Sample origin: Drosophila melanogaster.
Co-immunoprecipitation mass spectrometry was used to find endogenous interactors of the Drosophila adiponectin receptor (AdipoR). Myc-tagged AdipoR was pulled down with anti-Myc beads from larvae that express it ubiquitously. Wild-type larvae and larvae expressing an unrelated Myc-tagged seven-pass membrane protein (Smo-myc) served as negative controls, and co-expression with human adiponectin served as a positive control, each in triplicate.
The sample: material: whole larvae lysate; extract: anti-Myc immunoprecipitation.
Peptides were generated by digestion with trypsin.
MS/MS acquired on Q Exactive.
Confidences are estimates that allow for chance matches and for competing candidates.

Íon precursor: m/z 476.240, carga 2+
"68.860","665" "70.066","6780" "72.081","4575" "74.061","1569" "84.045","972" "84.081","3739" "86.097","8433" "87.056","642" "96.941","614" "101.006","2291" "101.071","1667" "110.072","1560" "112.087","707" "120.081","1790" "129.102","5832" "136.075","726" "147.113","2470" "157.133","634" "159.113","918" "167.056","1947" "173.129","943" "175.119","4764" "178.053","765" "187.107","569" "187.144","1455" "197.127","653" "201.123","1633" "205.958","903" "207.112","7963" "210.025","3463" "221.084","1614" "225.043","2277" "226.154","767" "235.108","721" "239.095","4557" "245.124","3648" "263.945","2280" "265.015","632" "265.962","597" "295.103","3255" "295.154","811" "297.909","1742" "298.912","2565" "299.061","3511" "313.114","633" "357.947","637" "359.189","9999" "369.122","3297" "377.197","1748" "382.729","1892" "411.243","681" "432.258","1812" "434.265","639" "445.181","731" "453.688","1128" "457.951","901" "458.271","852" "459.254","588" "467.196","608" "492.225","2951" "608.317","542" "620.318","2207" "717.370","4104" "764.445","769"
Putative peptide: SFPKDMAR
Certainty: very high, 98%
Modified residues: none
Monoisotopic mass: 950.4644 Da
Matched intensity: 35%
Backbone bonds with an ion: 5 of 7
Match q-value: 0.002
Protein match: Small ribosomal subunit protein eS26 (RpS26, P13008)
Measured neutral mass: 950.465 Da
Labelled peaks: P immonium at 70.066, K-NH3 immonium at 84.081, R-NH3 immonium at 112.087, F immonium at 120.081, y1 at 175.119, a2 at 207.112, b2 at 235.108, y6++ at 359.189, y3 at 377.197, y4 at 492.225, y5 at 620.318, y6 at 717.370